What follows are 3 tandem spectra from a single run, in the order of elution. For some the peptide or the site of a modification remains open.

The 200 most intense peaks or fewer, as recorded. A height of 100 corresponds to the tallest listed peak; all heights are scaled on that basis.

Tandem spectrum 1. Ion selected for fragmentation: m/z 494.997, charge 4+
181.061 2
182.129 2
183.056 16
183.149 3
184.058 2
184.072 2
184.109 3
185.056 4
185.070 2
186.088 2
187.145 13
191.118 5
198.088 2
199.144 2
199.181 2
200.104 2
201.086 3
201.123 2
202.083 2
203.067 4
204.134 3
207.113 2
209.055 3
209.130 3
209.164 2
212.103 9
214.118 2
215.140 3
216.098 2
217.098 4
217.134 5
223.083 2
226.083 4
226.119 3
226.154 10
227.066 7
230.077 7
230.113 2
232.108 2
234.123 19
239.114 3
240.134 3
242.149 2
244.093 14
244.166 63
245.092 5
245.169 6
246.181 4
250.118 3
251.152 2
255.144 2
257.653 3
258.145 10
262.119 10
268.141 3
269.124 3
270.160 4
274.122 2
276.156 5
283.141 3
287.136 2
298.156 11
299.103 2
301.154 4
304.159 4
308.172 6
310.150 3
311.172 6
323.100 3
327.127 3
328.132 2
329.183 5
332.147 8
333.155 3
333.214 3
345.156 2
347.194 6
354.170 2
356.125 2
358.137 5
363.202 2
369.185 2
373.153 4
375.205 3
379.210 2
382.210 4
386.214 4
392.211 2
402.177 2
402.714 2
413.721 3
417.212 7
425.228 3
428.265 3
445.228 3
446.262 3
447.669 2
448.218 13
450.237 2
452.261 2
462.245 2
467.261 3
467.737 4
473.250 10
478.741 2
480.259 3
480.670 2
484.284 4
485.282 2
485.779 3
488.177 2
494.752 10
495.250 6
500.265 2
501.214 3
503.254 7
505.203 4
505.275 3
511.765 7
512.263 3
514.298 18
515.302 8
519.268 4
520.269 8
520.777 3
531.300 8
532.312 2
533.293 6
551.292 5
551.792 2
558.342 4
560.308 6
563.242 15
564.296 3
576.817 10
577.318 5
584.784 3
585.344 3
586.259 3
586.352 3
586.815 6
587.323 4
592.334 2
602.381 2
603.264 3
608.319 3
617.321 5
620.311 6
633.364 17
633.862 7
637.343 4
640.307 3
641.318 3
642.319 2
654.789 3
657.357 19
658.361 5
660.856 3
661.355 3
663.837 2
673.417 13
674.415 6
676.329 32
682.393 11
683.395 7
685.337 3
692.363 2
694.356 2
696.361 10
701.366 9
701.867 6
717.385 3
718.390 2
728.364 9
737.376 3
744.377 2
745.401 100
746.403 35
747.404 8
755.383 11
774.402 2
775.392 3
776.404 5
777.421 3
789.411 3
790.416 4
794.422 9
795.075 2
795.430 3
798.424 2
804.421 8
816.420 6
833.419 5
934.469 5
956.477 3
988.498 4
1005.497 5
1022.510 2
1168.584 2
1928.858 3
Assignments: 276.156 (y2 +EK); 347.194 (y3 +A); 446.262 (y4 +V); 560.308 (y5 +N); 657.357 (y6 +P); 329.183 (y6(2+)); 794.422 (y7 +H); 988.498 (y8 +H(cam)); 551.292 (y9(2+) +I); 586.815 (y10(2+) +A); 637.343 (y11(2+) +T); 425.228 (y11(3+)); 701.366 (y13(2+) +GA); 244.093 (b2 +DQ); 358.137 (b3 +N); 505.203 (b4 +F); 258.145 (y2-18); 776.404 (y7-18); 692.363 (y13-18(2+)); 728.364 (y14-17(2+)); 226.083 (b2-18); 227.066 (b2-17); 488.177 (b4-17); 216.098 (a2); 551.792 (y9(2+) iso1); 658.361 (y6 iso1); 701.867 (y13(2+) iso1); 795.430 (y7 iso1)
Match: DQNFAGATAIH(cam)HPNVAEK
P(correct): 85%
Theoretical neutral mass: 1975.9500 Da

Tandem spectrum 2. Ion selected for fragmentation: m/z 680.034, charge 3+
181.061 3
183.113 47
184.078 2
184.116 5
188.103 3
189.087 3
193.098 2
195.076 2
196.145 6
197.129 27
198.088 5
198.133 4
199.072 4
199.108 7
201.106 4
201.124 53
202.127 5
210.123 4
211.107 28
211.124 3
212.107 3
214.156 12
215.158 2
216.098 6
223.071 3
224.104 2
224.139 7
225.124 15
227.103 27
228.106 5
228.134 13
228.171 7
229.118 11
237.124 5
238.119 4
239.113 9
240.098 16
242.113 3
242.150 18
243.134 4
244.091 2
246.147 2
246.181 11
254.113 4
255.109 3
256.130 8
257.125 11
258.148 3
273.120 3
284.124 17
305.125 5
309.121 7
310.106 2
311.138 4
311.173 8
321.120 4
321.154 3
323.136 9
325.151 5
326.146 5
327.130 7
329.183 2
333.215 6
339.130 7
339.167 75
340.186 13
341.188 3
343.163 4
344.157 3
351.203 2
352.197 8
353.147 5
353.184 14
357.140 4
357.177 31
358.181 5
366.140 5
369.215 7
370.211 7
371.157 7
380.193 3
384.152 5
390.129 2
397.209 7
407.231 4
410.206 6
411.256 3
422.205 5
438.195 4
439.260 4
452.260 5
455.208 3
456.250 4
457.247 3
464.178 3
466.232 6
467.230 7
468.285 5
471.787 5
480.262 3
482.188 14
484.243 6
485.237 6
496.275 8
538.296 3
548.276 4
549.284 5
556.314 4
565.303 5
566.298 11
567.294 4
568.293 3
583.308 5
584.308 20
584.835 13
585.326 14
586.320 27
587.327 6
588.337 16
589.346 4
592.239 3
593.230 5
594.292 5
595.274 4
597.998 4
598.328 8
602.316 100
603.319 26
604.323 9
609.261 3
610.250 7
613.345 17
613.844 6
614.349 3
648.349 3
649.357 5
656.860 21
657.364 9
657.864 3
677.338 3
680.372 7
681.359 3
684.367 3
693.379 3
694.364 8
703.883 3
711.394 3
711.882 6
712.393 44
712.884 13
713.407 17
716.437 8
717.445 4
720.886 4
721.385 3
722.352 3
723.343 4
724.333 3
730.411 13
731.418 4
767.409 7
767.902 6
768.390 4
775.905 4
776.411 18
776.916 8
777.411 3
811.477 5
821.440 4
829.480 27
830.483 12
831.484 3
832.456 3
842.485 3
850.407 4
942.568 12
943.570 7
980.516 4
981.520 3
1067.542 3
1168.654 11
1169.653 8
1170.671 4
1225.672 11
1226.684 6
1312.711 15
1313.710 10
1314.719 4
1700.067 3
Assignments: 246.181 (y2 +VK); 333.215 (y3 +S); 829.480 (y8); 942.568 (y9 +L); 471.787 (y9(2+)); 1168.654 (y11 +PE); 584.835 (y11(2+)); 1225.672 (y12 +G); 613.345 (y12(2+)); 1312.711 (y13 +S); 656.860 (y13(2+)); 720.886 (y14(2+) +Q); 229.118 (b2 +EV); 357.177 (b3 +Q); 598.328 (b5 +LQ); 228.171 (y2-18); 811.477 (y8-18); 648.349 (y13-17(2+)); 711.882 (y14-18(2+)); 775.905 (y15-18(2+)); 776.411 (y15-17(2+)); 832.456 (y16-18(2+)); 211.107 (b2-18); 339.167 (b3-18); 201.124 (a2); 329.183 (a3); 198.088 (internal GAS-18); 216.098 (internal GAS); 224.104 (internal SGP-18); 242.113 (internal SGP); 255.109 (internal QSG-18); 258.148 (internal ASV); 273.120 (internal QSG); 284.124 (internal GPE); 326.146 (internal QQS-18); 340.186 (internal PEL); 344.157 (internal QQS); 351.203 (internal EK(me)P-18); 369.215 (internal EK(me)P); 370.211 (internal QLQ); 371.157 (internal SGPE); 397.209 (internal GPEL); 202.127 (a2 iso1); 341.188 (internal PEL iso1); 358.181 (b3 iso1); 613.844 (y12(2+) iso1); 614.349 (y12(2+) iso2); 657.364 (y13(2+) iso1); 657.864 (y13(2+) iso2); 721.385 (y14(2+) iso1); 776.916 (y15-17(2+) iso1); 777.411 (y15-17(2+) iso2); 830.483 (y8 iso1); 831.484 (y8 iso2); 943.570 (y9 iso1); 1169.653 (y11 iso1); 1226.684 (y12 iso1); 1313.710 (y13 iso1); 1314.719 (y13 iso2)
Match: EVQLQQSGPELEK(me)PGASVK
P(correct): 50%
Lower-ranked matches: EVQLQQSGPELE(me)KPGASVK, probability 35%

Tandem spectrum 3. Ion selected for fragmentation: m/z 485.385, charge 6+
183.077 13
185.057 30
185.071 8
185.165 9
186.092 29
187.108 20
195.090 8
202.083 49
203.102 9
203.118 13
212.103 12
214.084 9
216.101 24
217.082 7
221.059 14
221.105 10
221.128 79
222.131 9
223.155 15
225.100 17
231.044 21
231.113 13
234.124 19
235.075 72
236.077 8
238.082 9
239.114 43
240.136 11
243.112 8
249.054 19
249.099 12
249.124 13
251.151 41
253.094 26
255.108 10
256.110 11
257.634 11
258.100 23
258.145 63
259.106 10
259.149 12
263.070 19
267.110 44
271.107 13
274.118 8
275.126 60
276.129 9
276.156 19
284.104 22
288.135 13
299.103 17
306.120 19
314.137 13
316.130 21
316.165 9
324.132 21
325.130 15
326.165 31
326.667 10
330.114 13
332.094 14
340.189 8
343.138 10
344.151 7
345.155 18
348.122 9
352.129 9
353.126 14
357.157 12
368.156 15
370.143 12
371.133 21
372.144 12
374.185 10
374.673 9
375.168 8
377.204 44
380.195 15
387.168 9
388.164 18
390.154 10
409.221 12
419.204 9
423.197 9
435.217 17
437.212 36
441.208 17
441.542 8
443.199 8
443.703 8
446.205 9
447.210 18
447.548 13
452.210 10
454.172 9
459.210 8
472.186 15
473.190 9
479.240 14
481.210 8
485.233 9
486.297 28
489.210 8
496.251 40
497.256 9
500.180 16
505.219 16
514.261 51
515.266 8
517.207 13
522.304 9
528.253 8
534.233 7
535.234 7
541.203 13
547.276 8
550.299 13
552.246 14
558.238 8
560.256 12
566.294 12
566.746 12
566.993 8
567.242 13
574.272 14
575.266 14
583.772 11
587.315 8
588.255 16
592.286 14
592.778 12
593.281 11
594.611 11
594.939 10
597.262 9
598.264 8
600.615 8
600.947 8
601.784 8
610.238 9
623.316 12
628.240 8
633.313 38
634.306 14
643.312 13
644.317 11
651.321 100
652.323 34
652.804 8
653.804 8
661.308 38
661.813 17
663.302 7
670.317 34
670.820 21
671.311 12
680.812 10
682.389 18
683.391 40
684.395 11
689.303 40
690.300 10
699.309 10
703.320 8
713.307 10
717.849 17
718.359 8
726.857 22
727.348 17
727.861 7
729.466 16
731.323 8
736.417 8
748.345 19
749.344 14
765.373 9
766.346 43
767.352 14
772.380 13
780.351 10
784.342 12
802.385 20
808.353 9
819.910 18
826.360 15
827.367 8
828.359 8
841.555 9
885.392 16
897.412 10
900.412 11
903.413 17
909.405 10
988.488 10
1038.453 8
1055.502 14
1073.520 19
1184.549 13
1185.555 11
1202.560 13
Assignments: 276.156 (y2 +EK); 377.204 (y3 +T); 514.261 (y4 +H); 257.634 (y4(2+)); 651.321 (y5 +H); 326.165 (y5(2+)); 766.346 (y6 +N(deam)); 903.413 (y7 +H); 452.210 (y7(2+)); 1073.520 (y9 +GL); 1202.560 (y10 +E); 601.784 (y10(2+)); 670.317 (y11(2+) +H); 447.210 (y11(3+)); 726.857 (y12(2+) +L); 819.910 (y14(2+) +SV); 202.083 (b2 +SN); 388.164 (b3 +W); 517.207 (b4 +E); 258.145 (y2-18); 496.251 (y4-18); 249.124 (y4-17(2+)); 633.313 (y5-18); 634.306 (y5-17); 748.345 (y6-18); 374.673 (y6-18(2+)); 375.168 (y6-17(2+)); 885.392 (y7-18); 443.199 (y7-18(2+)); 1055.502 (y9-18); 528.253 (y9-18(2+)); 1184.549 (y10-18); 592.778 (y10-18(2+)); 661.308 (y11-18(2+)); 717.849 (y12-18(2+)); 185.057 (b2-17); 371.133 (b3-17); 500.180 (b4-17); 628.240 (b6-17); 489.210 (a4); 306.120 (internal HEG-18); 324.132 (internal HEG); 368.156 (internal HTE); 380.195 (internal LHE); 387.168 (internal WEA); 390.154 (internal HN(deam)H); 423.197 (internal GLHN(deam)); 505.219 (internal HHTE); 259.149 (y2-18 iso1); 326.667 (y5(2+) iso1); 443.703 (y7-18(2+) iso1); 447.548 (y11(3+) iso1); 497.256 (y4-18 iso1); 515.266 (y4 iso1); 593.281 (y10-18(2+) iso1); 652.323 (y5 iso1); 661.813 (y11-18(2+) iso1); 670.820 (y11(2+) iso1); 749.344 (y6-18 iso1); 767.352 (y6 iso1); 1185.555 (y10-18 iso1)
Match: SNWEAGN(deam)TFTC(cam)SVLHEGLHN(deam)HHTEK
P(correct): 85%
Lower-ranked matches: SNWEAGNTFTC(cam)SVLHEGLHN(deam)HHTEK selected as M+1, probability 5%
Theoretical neutral mass: 2906.2678 Da

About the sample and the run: Digestion of the proteins employed trypsin. Precursors were fragmented using HCD; instrument: Q Exactive.